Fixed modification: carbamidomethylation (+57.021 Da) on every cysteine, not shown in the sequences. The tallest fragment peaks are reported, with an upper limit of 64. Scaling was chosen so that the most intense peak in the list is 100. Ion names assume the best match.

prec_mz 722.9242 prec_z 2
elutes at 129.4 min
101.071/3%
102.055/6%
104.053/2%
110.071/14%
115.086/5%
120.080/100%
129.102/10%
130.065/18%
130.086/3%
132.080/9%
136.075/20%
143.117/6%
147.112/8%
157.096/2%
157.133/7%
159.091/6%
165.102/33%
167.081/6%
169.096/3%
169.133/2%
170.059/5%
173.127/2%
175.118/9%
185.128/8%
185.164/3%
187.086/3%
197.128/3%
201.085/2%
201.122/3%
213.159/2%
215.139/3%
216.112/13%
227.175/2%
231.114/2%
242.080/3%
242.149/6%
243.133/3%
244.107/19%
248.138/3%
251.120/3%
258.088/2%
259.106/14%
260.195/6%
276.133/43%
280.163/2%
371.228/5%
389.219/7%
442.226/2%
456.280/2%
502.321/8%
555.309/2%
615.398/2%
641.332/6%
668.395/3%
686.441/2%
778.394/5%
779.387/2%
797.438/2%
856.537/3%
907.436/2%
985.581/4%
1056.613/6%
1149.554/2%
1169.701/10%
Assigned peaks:
m/z 147.112: y1 +K
m/z 260.195: y2 +L
m/z 502.321: y4 +LE
m/z 615.398: y5 +I
m/z 686.441: y6 +A
m/z 856.537: y8 +GL
m/z 985.581: y9 +E
m/z 1169.701: y11 +LA
m/z 276.133: b2 +FQ
m/z 389.219: b3 +L
m/z 1056.613: b10
m/z 129.102: y1-H2O
m/z 130.086: y1-NH3
m/z 371.228: y3-H2O
m/z 259.106: b2-NH3
m/z 248.138: a2
m/z 157.133: int LA-CO
m/z 185.128: int LA
m/z 201.085: int AE
m/z 215.139: int LE-CO
m/z 227.175: int IL
m/z 242.149: int QL
m/z 243.133: int LE
m/z 442.226: int QLAE
m/z 101.071: immonium Q
m/z 102.055: immonium E
m/z 120.080: immonium F
First choice: FQLAEGLAILELK
Estimated probability: 99%
PTMs: none
Theoretical neutral mass: 1443.8337 Da
Precursor mass error: +0.1 ppm
Matched intensity: 55%
Cleavages seen: 10 of 12
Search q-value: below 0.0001
Neutral mass: 1443.834 Da
Stretches of unproven order: F1-Q2, G6-L7

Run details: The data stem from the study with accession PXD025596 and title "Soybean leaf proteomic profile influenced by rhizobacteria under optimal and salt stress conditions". The sample analysed here came from Glycine max. The sample: material: leaf; setting: growth chamber, vermiculite; time: 28 days after planting. Proteolysis: trypsin. The experiment used Q Exactive HF as its mass spectrometer.